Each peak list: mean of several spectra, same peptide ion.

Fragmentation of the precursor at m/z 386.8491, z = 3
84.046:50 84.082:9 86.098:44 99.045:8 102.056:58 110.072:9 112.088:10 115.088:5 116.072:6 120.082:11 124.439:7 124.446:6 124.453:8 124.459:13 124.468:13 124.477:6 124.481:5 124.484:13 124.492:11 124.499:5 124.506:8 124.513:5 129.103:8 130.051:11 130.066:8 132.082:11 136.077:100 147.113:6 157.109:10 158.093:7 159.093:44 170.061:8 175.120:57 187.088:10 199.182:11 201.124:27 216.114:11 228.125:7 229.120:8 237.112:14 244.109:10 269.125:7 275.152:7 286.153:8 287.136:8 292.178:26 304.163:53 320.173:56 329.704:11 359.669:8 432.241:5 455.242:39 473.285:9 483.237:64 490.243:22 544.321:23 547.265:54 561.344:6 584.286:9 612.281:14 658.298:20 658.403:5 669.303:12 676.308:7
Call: RYYEGWER
Estimated confidence: 0.99
Chemical formula: C53H71N15O15
Theoretical neutral mass: 1157.5254 Da
Share of listed intensity explained: 66%
Backbone bonds with an ion: 6 of 7
Source protein: Tellurite methyltransferase (tehB, P25397)
Protein positions: 158-165
Protein's organism: Escherichia coli
Residues whose order the peaks leave open: R1-Y2
Assigned peaks:
84.046 50 imm. E-18
84.082 9 ?
86.098 44 ?
99.045 8 ?
102.056 58 imm. E
110.072 9 ?
112.088 10 imm. R-17
115.088 5 ?
116.072 6 ?
120.082 11 ?
124.439 7 ?
124.446 6 ?
124.453 8 ?
124.459 13 ?
124.468 13 ?
124.477 6 ?
124.481 5 ?
124.484 13 ?
124.492 11 ?
124.499 5 ?
124.506 8 ?
124.513 5 ?
129.103 8 ?
130.051 11 ?
130.066 8 ?
132.082 11 ?
136.077 100 imm. Y
147.113 6 ?
157.109 10 y1-18
158.093 7 y1-17
159.093 44 imm. W
170.061 8 ?
175.120 57 y1
187.088 10 ?
199.182 11 ?
201.124 27 ?
216.114 11 int. GW-28
228.125 7 ?
229.120 8 ?
237.112 14 y3-17^2+
244.109 10 int. GW
269.125 7 ?
275.152 7 ?
286.153 8 y2-18
287.136 8 y2-17
292.178 26 a2
304.163 53 y2
320.173 56 b2
329.704 11 ?
359.669 8 ?
432.241 5 ?
455.242 39 a3
473.285 9 ?
483.237 64 b3
490.243 22 y3
544.321 23 ?
547.265 54 y4
561.344 6 ?
584.286 9 a4
612.281 14 b4
658.298 20 y5-18
658.403 5 ?
669.303 12 b5
676.308 7 y5

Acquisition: Sample: Escherichia coli. Ion dissociation was performed by HCD.